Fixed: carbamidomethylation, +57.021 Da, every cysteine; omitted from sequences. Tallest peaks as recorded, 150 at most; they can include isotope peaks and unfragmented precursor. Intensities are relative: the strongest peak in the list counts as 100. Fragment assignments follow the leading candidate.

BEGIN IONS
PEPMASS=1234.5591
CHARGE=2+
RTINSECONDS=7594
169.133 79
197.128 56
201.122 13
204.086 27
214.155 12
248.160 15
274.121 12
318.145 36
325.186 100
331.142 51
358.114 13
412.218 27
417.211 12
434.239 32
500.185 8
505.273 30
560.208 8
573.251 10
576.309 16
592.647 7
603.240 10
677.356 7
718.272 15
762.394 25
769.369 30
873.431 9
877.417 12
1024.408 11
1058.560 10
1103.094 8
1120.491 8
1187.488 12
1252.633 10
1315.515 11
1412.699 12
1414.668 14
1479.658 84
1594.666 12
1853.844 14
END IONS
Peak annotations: 248.16 [y2 +TK]; 434.24 [y3 +W]; 505.27 [y4 +A]; 576.31 [y5 +A]; 762.39 [y6 +W]; 877.42 [y7 +D]; 1120.49 [y9 +QD]; 1479.66 [y12 +PFD]; 1594.67 [y13 +D]; 318.15 [b3 +GYP]; 417.21 [b4 +V]; 325.19 [internal PVQ]; 412.22 [internal PVQS]; 603.24 [internal PFDQD]
Peptide call: GYPVQSIEDPFDQDDWAAWTK
Match probability: 0.99
Monoisotopic mass: 2467.0968 Da; Precursor mass error: +2.8 ppm; Share of listed intensity explained: 48%; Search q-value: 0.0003; Measured neutral mass: 2467.104 Da; Order not fixed by the main ion series: G1-P3, Q5-E8, P10-D12, Q13-D14, T20-K21

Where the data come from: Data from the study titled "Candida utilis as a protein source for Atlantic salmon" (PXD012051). The sample analysed here came from Salmo salar. The proteins had been digested by trypsin. Measured on Q Exactive.